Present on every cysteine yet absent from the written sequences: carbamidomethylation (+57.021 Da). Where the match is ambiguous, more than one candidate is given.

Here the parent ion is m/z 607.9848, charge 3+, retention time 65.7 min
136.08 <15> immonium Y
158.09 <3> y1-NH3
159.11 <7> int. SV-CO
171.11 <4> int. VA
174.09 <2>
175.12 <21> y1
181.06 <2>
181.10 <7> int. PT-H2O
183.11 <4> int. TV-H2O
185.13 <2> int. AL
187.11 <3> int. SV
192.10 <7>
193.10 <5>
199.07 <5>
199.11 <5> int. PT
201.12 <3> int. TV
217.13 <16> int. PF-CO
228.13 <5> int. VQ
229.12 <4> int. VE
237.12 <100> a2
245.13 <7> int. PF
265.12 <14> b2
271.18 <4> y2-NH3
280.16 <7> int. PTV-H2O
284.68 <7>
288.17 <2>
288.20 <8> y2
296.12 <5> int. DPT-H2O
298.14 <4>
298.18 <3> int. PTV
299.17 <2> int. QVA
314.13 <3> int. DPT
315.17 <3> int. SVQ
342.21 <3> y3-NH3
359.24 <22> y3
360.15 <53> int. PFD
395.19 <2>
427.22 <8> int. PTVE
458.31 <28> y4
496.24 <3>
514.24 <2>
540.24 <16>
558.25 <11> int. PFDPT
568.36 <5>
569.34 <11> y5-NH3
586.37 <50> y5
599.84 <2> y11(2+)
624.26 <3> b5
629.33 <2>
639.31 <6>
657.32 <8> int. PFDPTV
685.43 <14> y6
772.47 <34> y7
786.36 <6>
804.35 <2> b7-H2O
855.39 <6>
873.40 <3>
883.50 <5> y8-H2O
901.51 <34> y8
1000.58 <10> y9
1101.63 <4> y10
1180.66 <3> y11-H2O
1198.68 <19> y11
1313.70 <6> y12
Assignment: TYPFDPTVESVQVALR
Est. probability: 99%
Calculated mass: 1820.9309 Da | Matched intensity: 87% | Bonds covered: 13 of 15 | Organism: Phaeodactylum tricornutum | Precursor neutral mass: 1820.933 Da | Residues the ladder does not order: T1-Y2, P3-F4

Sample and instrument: Taxonomy: Phaeodactylum tricornutum. Sample conditions: material: cells. Peptides were generated by digestion with trypsin. Acquisition instrument: Q Exactive Plus.